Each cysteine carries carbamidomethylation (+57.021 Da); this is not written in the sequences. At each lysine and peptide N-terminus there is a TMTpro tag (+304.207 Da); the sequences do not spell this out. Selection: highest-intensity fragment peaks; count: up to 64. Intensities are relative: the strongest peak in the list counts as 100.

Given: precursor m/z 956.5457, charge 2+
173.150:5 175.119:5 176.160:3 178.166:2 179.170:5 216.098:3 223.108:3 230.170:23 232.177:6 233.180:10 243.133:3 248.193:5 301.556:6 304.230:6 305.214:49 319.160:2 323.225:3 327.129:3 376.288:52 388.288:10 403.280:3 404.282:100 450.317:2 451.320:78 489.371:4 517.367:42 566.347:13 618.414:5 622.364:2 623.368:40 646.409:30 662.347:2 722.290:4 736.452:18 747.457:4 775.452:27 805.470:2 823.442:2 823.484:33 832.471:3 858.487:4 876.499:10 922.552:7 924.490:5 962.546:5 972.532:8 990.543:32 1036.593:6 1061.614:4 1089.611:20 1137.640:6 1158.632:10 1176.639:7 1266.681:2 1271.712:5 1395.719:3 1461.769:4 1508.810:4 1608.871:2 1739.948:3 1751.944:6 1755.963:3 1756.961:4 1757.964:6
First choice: VLEETNVSLGDK
Probability: 99%
Molecular formula: C71[13C]14H144N16[15N]4O28; Precursor error: -2.2 ppm; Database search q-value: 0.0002; Measured neutral mass: 1911.077 Da; Stretches of unproven order: none
Fragment assignments: {"b1": 404.282, "y1": 451.320, "a1": 376.288, "tag ion": 305.214, "b2": 517.367, "y3": 623.368, "y5": 823.484, "b6": 990.543, "b3": 646.409, "b4": 775.452, "b7": 1089.611, "y4": 736.452, "y2": 566.347, "b8-H2O": 1158.632, "b5": 876.499, "b6-H2O": 972.532, "b8": 1176.639, "y6": 922.552, "y8": 1137.640, "y7": 1036.593, "a3": 618.414, "a6": 962.546, "b9-H2O": 1271.712, "a4": 747.457, "b11": 1461.769, "y11": 1508.810, "a2": 489.371, "a7": 1061.614, "b5-H2O": 858.487, "y10": 1395.719, "TN internal": 216.098, "LE internal": 243.133, "y9": 1266.681, "y5-H2O": 805.470}

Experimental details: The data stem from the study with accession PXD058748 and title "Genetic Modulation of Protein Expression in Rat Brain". Species: Rattus norvegicus. Experimental condition: material: whole brain. Proteins were digested with trypsin. The fragmentation method was HCD, and the measurements were made on Orbitrap Fusion.